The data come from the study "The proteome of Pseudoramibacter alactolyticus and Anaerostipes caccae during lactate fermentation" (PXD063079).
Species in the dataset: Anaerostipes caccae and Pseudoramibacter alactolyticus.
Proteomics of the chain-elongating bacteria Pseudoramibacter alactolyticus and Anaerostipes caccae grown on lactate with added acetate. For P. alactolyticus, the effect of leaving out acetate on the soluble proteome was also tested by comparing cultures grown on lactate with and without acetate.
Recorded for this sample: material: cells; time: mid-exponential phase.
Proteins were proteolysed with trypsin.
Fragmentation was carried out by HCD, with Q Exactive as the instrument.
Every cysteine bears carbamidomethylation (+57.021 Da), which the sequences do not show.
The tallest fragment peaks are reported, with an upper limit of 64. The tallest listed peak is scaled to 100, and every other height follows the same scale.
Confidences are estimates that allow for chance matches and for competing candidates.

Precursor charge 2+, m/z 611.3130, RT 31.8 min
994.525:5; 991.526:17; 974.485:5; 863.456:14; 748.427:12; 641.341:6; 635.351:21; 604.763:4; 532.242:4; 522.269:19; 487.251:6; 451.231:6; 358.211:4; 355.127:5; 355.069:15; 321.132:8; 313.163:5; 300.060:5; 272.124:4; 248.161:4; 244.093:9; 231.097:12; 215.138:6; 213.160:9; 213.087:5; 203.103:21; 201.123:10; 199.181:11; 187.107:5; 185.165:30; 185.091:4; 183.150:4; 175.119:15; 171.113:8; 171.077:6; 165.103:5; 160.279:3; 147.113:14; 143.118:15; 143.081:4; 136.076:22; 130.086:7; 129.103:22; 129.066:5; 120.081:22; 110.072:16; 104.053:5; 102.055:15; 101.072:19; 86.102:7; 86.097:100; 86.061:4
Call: TEQDIIAFER
Probability: 0.99
Formula: C53H84N14O19
Calculated mass: 1220.6037 Da
Matched intensity: 52%
Bonds covered: 7 of 9
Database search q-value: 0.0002
Taxon: Anaerostipes caccae
Interpreted peaks: 86.097 = imm(L/I) | 101.072 = imm(Q) | 102.055 = imm(E) | 120.081 = imm(F) | 175.119 = y1 | 203.103 = a2 | 213.087 = b2-H2O | 231.097 = b2 | 244.093 = int QD | 451.231 = y3 | 487.251 = y8-H2O^2 | 522.269 = y4 | 635.351 = y5 | 748.427 = y6 | 863.456 = y7 | 974.485 = y8-NH3 | 991.526 = y8